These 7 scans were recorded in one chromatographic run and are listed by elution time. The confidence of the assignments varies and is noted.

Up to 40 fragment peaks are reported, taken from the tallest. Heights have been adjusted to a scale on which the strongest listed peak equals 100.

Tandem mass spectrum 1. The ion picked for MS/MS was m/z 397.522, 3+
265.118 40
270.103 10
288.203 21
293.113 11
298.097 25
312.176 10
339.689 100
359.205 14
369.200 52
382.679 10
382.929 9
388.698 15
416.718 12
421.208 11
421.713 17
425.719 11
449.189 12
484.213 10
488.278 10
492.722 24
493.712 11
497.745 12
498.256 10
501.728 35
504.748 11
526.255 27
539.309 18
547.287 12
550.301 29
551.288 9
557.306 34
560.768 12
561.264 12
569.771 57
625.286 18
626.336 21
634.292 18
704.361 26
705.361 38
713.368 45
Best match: GAGKWEASGGDR
Probability correct: 0.60
Annotated peaks: no assignments
Likely co-fragmented peptide: GPYESGSGHSSGLGHR, 4+, precursor 396.93. Ions: y(2) 312.176, y(3) 369.200, y(5) 539.309, y(6) 626.336, y(7) 713.368

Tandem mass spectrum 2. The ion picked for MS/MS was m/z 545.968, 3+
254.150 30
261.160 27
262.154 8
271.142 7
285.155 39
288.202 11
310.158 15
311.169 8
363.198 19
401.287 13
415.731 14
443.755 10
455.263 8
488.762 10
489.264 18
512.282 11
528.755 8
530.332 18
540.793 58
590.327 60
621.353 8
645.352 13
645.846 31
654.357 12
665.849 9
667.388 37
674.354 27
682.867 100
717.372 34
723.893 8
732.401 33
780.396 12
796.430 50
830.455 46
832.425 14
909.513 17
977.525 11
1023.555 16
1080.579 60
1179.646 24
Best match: ATVGQVGNIEHEIIR
Probability correct: 0.99
PTMs: none
Intensity explained: 72%
Annotated peaks: {"254.150": "b(3)-H2O", "271.142": "int VGN", "285.155": "int VGQ", "288.202": "y(2)", "311.169": "b(4)-H2O", "401.287": "y(3)", "455.263": "y(7)++", "512.282": "y(8)++", "530.332": "y(4)", "540.793": "y(9)++", "590.327": "y(10)++", "645.352": "y(11)-H2O++", "645.846": "y(11)-NH3++", "654.357": "y(11)++", "667.388": "y(5)", "674.354": "y(12)-NH3++", "682.867": "y(12)++", "723.893": "y(13)-NH3++", "732.401": "y(13)++", "796.430": "y(6)", "909.513": "y(7)", "1023.555": "y(8)", "1080.579": "y(9)", "1179.646": "y(10)"}

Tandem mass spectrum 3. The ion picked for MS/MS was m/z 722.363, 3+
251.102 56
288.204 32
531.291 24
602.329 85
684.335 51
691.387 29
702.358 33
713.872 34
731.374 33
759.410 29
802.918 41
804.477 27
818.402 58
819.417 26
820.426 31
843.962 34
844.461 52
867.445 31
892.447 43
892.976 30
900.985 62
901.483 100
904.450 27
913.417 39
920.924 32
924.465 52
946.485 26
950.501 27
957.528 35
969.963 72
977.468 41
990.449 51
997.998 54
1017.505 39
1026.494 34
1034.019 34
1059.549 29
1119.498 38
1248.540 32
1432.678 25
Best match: VAFNEASLHHLDATVAWQR
Probability correct: 0.90
PTMs: none
Intensity explained: 14%
Annotated peaks: {"802.918": "y(14)++", "867.445": "y(15)++", "924.465": "y(16)++", "946.485": "y(8)", "997.998": "y(17)++", "1059.549": "y(9)"}

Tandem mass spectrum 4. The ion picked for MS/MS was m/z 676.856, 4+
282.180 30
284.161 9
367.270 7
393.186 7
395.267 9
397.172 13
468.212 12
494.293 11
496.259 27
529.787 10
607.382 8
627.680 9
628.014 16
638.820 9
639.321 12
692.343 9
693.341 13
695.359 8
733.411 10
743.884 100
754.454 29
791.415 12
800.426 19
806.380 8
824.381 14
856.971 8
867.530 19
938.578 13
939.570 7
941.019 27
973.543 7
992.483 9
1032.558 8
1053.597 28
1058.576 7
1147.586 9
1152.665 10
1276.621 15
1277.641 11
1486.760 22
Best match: TSIVEYMPALLPIEDADISKELEK
Probability correct: 0.90
PTMs: none
Intensity explained: 66%
Annotated peaks: {"282.180": "int PAL", "284.161": "b(3)-H2O", "395.267": "int PALL", "496.259": "y(13)+++", "627.680": "y(17)+++", "628.014": "y(17)+++ 13C", "638.820": "y(11)++", "639.321": "y(11)++ 13C", "693.341": "b(6)", "695.359": "y(12)++", "733.411": "y(6)", "743.884": "y(13)++", "791.415": "y(14)-H2O++", "800.426": "y(14)++", "806.380": "b(7)-H2O", "824.381": "b(7)", "856.971": "y(15)++", "941.019": "y(17)++", "992.483": "b(9)", "1032.558": "y(9)", "1147.586": "y(10)", "1276.621": "y(11)", "1486.760": "y(13)"}
Likely co-fragmented peptide: EAVDALFLTFVK, 2+, precursor 676.87. Ions: y(5) 607.382, y(6) 754.454, y(7) 867.530, y(8) 938.578, y(9) 1053.597, y(10) 1152.665

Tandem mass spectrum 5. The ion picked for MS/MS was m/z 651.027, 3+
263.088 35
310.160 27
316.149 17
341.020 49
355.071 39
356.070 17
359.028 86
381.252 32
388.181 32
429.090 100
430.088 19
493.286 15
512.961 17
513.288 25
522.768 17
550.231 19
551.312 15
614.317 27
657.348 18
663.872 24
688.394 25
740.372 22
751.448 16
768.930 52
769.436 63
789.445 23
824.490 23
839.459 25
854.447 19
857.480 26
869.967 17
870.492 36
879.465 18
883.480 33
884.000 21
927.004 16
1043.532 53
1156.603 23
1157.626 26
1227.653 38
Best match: SVVEPLVALGFVHLEEGR
Probability correct: 0.90
PTMs: none
Intensity explained: 25%
Annotated peaks: {"614.317": "y(11)++", "663.872": "y(12)++", "740.372": "y(6)", "768.930": "y(14)++", "769.436": "y(14)++ 13C", "1043.532": "y(9)", "1156.603": "y(10)", "1227.653": "y(11)"}

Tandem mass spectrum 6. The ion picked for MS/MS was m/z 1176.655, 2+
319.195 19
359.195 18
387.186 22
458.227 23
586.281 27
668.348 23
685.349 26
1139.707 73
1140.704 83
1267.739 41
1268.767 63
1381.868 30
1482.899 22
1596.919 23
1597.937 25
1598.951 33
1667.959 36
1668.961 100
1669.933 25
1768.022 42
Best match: ESGLAQVADTLQPEVVLLAVTAK
Probability correct: 0.90
PTMs: none
Intensity explained: 52%
Annotated peaks: {"319.195": "y(3)", "359.195": "a(4)", "387.186": "b(4)", "458.227": "b(5)", "586.281": "b(6)", "685.349": "b(7)", "1139.707": "y(11)", "1140.704": "y(11) 13C", "1267.739": "y(12)", "1596.919": "y(15)", "1667.959": "y(16)"}

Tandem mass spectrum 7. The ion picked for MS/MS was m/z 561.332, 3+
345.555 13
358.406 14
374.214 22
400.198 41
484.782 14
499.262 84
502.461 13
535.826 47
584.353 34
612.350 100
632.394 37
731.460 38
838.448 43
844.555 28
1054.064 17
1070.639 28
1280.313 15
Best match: RAGDVIPEIVSVVLSK
Probability correct: 0.90
PTMs: none
Intensity explained: 82%
Annotated peaks: {"400.198": "b(4)", "499.262": "b(5)", "535.826": "y(10)++", "584.353": "a(6)", "612.350": "b(6)", "632.394": "y(6)", "731.460": "y(7)", "838.448": "b(8)", "844.555": "y(8)", "1070.639": "y(10)"}

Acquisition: The specimen is from Myxococcus xanthus. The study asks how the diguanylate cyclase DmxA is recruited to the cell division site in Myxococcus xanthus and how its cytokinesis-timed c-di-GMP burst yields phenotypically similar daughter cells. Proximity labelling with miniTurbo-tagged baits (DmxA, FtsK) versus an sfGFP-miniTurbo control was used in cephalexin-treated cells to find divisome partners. Digestion was done with trypsin. Mass spectrometer: Orbitrap Exploris 480. Fragmentation method: HCD.